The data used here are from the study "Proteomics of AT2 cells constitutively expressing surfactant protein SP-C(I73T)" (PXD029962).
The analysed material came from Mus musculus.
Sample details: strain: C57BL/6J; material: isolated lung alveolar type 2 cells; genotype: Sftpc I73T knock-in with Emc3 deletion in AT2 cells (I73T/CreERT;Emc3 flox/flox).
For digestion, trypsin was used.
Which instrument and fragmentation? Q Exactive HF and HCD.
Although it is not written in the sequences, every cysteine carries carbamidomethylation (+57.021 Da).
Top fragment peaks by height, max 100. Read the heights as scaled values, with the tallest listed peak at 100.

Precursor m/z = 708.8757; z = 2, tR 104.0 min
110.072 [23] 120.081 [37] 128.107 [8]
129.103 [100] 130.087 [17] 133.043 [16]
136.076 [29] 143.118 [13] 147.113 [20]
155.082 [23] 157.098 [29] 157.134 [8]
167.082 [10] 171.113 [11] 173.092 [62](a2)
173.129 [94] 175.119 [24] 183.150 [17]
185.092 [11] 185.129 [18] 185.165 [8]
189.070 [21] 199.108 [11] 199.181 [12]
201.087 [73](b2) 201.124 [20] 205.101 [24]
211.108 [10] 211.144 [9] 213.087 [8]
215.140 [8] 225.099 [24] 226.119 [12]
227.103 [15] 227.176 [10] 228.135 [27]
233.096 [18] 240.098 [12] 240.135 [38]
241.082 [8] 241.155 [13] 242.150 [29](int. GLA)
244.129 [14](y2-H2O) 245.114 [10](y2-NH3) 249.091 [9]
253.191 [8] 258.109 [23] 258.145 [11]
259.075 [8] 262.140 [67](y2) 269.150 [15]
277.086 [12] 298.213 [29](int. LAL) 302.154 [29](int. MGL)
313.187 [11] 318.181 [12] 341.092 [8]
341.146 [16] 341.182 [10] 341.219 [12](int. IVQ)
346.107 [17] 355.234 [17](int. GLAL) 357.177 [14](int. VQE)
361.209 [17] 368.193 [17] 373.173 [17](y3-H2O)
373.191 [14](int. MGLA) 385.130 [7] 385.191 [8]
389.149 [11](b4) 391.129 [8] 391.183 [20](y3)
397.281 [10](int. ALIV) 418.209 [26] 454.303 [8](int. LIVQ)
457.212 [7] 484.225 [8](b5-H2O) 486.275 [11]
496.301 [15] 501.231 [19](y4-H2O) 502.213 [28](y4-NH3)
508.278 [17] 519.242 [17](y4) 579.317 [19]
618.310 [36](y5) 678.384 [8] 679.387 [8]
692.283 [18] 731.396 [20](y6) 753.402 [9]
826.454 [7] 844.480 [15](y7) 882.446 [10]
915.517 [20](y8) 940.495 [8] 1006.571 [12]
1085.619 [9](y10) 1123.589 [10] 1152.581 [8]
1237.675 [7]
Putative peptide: AEMGLALIVQEKD
Estimated probability: 99%
Modifications: none; Formula: C61H105N15O21S; Calculated mass: 1415.7330 Da; Organism: Mus musculus; Measured neutral mass: 1415.737 Da; Order not shown by the fragments: A1-E2, K12-D13